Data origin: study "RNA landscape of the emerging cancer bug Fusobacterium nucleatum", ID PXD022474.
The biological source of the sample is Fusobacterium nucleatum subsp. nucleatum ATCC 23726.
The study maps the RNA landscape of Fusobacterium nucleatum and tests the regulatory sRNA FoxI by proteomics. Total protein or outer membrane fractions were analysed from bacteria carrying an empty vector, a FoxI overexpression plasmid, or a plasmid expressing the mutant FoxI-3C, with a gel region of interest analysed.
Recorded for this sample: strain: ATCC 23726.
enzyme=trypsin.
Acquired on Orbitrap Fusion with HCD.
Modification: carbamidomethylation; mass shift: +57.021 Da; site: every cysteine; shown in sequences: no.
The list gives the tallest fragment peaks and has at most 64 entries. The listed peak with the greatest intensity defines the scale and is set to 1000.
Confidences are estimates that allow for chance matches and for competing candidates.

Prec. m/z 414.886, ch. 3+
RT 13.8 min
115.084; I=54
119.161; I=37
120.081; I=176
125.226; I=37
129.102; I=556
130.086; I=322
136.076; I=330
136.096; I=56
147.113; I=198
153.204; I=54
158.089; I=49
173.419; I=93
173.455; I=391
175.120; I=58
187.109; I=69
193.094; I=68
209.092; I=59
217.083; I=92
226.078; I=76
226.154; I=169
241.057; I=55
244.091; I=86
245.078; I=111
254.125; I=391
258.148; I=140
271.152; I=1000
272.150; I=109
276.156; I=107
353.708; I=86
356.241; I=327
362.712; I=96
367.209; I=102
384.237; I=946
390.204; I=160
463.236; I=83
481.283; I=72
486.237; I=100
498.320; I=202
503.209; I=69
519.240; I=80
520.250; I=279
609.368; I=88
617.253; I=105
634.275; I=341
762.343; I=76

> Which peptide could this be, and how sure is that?
NRLPKDENEK [99%]

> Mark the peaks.
y1-H2O 129.102
y1-NH3 130.086
y1 147.113
int DE-CO 217.083
int PK 226.154
int EN 244.091
int DE 245.078
b2-NH3 254.125
y2-H2O 258.148
b2 271.152
y2 276.156
b6-H2O++ 353.708
a3 356.241
b6++ 362.712
b3-NH3 367.209
b3 384.237
y3 390.204
b4 481.283
y4 519.240
y5-NH3 617.253
y5 634.275

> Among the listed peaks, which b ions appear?
b2, b3, b4 and b6.

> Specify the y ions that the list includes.
y1, y2, y3, y4 and y5.

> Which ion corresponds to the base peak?
mz=271.152; ion=b2; description=the first 2 residues (NR), charge 1+

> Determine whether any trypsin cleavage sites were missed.
2; cleavage was missed after R2 and K5.